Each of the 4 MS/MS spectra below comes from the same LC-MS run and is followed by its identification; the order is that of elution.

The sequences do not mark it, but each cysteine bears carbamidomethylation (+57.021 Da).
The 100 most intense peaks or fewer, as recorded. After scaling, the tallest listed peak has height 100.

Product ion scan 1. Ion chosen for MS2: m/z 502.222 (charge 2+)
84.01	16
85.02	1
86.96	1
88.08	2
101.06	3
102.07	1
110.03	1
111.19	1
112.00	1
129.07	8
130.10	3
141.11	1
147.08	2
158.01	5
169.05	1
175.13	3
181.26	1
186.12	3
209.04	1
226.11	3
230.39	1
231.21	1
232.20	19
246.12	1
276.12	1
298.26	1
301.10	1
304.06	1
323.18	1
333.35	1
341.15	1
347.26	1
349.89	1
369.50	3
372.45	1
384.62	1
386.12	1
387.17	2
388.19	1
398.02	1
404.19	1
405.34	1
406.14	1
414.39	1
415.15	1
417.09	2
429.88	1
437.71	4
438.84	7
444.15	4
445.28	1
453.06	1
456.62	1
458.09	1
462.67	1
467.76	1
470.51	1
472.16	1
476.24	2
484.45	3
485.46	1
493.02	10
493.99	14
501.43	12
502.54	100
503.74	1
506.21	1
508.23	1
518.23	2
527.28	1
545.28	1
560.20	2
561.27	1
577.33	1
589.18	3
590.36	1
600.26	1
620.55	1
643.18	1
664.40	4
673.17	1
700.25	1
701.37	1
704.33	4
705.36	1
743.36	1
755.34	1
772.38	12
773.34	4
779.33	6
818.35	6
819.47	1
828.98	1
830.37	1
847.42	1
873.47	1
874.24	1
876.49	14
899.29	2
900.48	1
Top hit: ENCRPDGR
Conf.: 99%
Protein: Exosome complex component RRP43 (EXOSC8, Q96B26); Protein's organism: Homo sapiens; Residues whose order the peaks leave open: N2-C3
Explained peaks:
  232.20 y2
  772.38 b6
  493.02 precursor-H2O++
  158.01 y1-NH3
  773.34 b6 iso1
  444.15 y4
  437.71 y7++
  226.11 b2-H2O
  175.13 y1
  387.17 b3-NH3
  560.20 b4
  404.19 b3
  386.12 b3-H2O
  743.36 y6-NH3
  755.34 b6-NH3
  445.28 y4 iso1
  347.26 y3
  600.26 y5
  561.27 b4 iso1
  388.19 b3-NH3 iso1

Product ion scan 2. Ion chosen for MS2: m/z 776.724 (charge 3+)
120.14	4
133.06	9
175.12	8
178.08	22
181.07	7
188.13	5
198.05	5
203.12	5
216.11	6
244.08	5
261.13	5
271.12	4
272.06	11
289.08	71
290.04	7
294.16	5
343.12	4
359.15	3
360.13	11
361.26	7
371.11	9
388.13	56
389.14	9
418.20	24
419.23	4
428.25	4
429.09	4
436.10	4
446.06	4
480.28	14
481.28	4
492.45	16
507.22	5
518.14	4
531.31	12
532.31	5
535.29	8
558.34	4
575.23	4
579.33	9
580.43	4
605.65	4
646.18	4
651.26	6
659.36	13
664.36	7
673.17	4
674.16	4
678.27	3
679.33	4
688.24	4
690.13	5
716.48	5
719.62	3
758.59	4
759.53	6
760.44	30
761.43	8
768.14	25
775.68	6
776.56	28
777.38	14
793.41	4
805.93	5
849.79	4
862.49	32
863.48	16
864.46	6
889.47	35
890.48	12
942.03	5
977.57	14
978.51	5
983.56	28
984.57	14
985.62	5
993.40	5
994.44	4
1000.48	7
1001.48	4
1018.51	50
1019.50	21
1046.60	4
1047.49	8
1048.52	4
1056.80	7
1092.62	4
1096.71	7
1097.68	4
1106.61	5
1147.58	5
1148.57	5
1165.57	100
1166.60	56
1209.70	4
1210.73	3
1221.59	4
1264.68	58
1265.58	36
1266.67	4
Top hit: KGTTTNATSTTTTTASTAVADAQK
Conf.: 90%
Protein: SAP30-binding protein (SAP30BP, Q9UHR5); Protein's organism: Homo sapiens; Residues whose order the peaks leave open: K1-S9, T13-A15, S16-K24
Explained peaks:
  1165.57 b12
  1264.68 y13
  388.13 b8++ or b4
  1166.60 b12 iso1
  1018.51 b22-H2O++
  1265.58 y13 iso1
  862.49 b9
  890.48 y9
  1047.49 b11-NH3
  1148.57 b12-NH3
  1147.58 b12-H2O
  1048.52 b11-NH3 iso1

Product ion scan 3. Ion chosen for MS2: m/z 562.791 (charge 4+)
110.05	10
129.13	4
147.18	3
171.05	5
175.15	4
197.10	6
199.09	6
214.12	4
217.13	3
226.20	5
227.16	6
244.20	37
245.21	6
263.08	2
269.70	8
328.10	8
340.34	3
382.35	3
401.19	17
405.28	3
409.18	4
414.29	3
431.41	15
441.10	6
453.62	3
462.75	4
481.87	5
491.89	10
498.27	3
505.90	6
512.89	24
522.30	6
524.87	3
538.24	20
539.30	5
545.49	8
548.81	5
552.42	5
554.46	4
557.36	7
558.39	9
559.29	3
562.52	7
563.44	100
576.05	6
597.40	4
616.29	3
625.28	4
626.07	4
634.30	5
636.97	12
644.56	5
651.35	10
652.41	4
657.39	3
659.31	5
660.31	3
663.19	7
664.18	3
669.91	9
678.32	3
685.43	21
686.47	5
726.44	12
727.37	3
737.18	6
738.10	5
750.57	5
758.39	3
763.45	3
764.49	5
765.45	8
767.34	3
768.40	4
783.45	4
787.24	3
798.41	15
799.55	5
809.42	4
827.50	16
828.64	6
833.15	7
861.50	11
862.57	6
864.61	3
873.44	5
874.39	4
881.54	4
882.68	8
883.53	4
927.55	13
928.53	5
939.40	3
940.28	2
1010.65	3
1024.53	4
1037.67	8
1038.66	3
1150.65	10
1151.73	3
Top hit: LGSFESVHLGSPCLLEALYR
Conf.: 90%
Alternatives: QLVARPDVVEMHDVTAQDPK (5%)
Protein: 1,25-dihydroxyvitamin D(3) 24-hydroxylase, mitochondrial (CYP24A1, Q07973); Protein's organism: Homo sapiens; Residues whose order the peaks leave open: L1-G2, S3-F4, E5-L14, A17-Y19
Explained peaks for the leading candidate:
  651.35 y5
  110.05 immonium H
  1037.67 y8 or b19++
  522.30 y4
  764.49 y6
  634.30 y5-NH3
  171.05 b2
  652.41 y5 iso1
  175.15 y1
  405.28 b4

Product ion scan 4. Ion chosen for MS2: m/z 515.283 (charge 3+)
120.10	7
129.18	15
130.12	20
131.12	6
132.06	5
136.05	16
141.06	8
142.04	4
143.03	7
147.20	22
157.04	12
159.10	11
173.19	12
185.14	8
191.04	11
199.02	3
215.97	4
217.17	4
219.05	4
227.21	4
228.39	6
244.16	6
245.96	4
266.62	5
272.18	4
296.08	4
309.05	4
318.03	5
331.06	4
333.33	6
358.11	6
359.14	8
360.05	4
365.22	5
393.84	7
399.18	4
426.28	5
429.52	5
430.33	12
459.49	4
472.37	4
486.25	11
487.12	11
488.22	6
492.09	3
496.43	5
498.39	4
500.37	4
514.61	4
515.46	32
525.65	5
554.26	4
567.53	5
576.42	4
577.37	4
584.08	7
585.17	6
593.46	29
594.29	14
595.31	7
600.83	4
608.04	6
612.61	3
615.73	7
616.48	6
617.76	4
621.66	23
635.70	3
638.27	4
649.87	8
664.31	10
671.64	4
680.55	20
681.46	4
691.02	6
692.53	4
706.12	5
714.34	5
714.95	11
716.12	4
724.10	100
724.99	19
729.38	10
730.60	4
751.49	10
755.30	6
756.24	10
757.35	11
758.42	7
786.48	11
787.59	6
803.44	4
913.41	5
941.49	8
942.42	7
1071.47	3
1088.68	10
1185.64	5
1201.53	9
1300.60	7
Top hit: LLMICQNAGISVPK
Conf.: 85%
Alternatives: something else (15%)
Residues whose order the peaks leave open: L1-M3, I4-C5, Q6-I10
Explained peaks:
  147.20 y1
  130.12 y1-NH3
  129.18 y1-H2O
  430.33 y4
  1201.53 b11
  358.11 b3
  244.16 y2
  913.41 y9

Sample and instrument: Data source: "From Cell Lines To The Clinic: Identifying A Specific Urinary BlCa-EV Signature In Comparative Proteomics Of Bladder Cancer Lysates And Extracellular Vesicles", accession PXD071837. The sample was sourced from Homo sapiens. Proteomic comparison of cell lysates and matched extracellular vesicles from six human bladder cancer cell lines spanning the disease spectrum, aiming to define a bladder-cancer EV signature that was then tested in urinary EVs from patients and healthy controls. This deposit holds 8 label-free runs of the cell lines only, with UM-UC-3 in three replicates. The protease used was trypsin. Note that the data were acquired on Orbitrap Eclipse with HCD fragmentation. Expect fragment mass errors of up to 0.5 m/z.